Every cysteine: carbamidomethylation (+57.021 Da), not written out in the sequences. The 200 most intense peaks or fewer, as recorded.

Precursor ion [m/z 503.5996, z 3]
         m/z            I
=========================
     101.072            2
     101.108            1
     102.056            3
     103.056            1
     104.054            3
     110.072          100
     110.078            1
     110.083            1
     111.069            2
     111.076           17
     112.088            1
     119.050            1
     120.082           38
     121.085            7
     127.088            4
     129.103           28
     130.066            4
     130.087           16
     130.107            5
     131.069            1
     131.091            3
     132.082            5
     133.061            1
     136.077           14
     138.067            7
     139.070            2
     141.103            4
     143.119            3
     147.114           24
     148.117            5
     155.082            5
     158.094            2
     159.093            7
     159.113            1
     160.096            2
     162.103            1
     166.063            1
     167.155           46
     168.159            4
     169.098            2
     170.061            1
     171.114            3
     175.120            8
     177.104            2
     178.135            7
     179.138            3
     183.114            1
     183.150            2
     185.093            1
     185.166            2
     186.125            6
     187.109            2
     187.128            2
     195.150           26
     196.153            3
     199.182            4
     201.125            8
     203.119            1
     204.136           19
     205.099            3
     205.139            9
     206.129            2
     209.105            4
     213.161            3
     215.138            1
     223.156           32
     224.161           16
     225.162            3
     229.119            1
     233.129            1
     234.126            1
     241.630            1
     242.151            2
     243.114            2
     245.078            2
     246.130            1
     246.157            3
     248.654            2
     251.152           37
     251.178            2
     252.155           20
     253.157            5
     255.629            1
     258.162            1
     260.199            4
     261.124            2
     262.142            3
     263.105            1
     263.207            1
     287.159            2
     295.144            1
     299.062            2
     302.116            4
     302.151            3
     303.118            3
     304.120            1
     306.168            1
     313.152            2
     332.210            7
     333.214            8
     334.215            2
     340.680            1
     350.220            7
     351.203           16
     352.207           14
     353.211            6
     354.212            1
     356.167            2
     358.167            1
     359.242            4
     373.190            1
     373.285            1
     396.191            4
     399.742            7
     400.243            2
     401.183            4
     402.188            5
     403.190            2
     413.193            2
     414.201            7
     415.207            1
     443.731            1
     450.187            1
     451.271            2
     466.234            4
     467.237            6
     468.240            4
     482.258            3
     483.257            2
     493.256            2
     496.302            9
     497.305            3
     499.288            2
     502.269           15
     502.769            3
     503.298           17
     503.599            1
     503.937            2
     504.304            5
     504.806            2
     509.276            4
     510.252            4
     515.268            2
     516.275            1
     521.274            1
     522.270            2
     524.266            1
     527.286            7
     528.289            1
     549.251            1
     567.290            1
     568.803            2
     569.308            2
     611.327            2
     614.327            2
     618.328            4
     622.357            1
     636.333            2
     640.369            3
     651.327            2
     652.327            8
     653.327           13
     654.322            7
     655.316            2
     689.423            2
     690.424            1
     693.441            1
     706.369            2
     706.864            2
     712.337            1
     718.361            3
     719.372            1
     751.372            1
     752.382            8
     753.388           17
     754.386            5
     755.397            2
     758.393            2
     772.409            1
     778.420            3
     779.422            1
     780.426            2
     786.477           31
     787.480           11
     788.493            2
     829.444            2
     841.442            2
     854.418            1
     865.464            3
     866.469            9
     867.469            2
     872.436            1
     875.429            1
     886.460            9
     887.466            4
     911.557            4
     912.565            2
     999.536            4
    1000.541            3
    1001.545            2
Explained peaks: 175.120 = y1; 246.157 = y2; 359.242 = y3; 496.302 = y4; 248.654 = y4 2+; 611.327 = y5; 306.168 = y5 2+; 758.393 = y6; 829.444 = y7; 886.460 = y8; 443.731 = y8 2+; 999.536 = y9; 568.803 = y10 2+; 706.369 = y13 2+; 155.082 = b2; 302.151 = b3; 373.190 = b4; 510.252 = b5; 255.629 = b5 2+; 340.680 = b7 2+; 158.094 = y1-NH3; 127.088 = a2; 503.599 = prec 3+; 242.151 = internal-LGA; 413.193 = internal-GFAH; 110.072 = imm(H); 112.088 = imm(R-NH3); 120.082 = imm(F); 121.085 = imm(F) isotope; 497.305 = y4 isotope; 503.937 = prec 3+ isotope; 569.308 = y10 2+ isotope; 706.864 = y13 2+ isotope; 887.466 = y8 isotope; 1000.541 = y9 isotope; 1001.545 = y9 2nd isotope
Putative peptide: PGFAHLGAFDHIAR
Confidence: 0.99
Could also be: n/a
PTMs: none
Molecular formula: C70H101N21O17
Theoretical neutral mass: 1507.7684 Da
Matched intensity: 23%
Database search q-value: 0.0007
Protein: Nuc2p (NUC2, Q5AH07)
Location: 442-455
Peptide ends: one end was not made by the enzyme
Order not fixed by the main ion series: none

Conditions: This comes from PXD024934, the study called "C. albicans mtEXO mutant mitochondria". Taxon: Candida albicans. The enzyme used for digestion was trypsin. Which instrument and fragmentation? LTQ Orbitrap Elite and HCD.